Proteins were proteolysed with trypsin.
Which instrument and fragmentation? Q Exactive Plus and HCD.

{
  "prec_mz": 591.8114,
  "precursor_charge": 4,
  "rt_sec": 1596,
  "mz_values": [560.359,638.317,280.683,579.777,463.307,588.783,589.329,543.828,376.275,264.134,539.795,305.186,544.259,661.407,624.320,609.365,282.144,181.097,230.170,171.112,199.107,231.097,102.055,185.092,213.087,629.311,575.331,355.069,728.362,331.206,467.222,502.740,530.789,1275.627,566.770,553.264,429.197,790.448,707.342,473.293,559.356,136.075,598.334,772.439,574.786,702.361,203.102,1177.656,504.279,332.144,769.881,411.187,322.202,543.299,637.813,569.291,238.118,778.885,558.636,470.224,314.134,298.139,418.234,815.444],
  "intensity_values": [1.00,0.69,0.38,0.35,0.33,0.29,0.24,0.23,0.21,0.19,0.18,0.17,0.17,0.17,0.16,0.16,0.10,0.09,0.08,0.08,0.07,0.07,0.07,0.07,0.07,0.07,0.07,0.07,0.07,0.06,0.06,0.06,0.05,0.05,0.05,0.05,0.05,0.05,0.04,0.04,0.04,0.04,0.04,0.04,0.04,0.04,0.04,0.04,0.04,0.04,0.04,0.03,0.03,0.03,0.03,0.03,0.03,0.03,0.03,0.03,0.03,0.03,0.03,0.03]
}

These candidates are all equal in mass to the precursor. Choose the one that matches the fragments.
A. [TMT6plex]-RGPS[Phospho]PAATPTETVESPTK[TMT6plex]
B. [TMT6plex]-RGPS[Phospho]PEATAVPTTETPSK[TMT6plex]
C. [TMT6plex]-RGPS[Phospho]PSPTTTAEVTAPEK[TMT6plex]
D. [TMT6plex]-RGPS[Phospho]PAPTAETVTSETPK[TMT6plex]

B, i.e. [TMT6plex]-RGPS[Phospho]PEATAVPTTETPSK[TMT6plex]. Per candidate, the matched b and y ions number 5 for A, 14 for B, 2 for C and 3 for D.

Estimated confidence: almost certain
Matched peaks:
560.359  y3
638.317  b10++
280.683  y3++
579.777  b9-H2O++
463.307  y2
588.783  b9++
589.329  b10-H3PO4++
376.275  y1
539.795  b9-H3PO4++
305.186  b4-H3PO4++
544.259  b8-H2O++
661.407  y4
609.365  b4-H3PO4
181.097  int(PT-H2O)
230.170  whole tag
171.112  int(AV)
199.107  int(PT)
231.097  int(TE)
102.055  immonium E
185.092  int(PS)
213.087  int(TE-H2O)
629.311  b10-H2O++
728.362  b12-H2O++
331.206  y4++
467.222  b6++
502.740  b7++
1275.627  b10
553.264  b8++
429.197  int(PTTE)
790.448  y5
707.342  b4
772.439  y5-H2O
203.102  int(TT)
1177.656  b10-H3PO4
504.279  b8-H3PO4++
332.144  int(TTE)
322.202  y4-H2O++
569.291  int(PEATAV)
778.885  b13-H2O++
470.224  int(PEATA)
314.134  int(TTE-H2O)
298.139  int(PEA)
418.234  b6-H3PO4++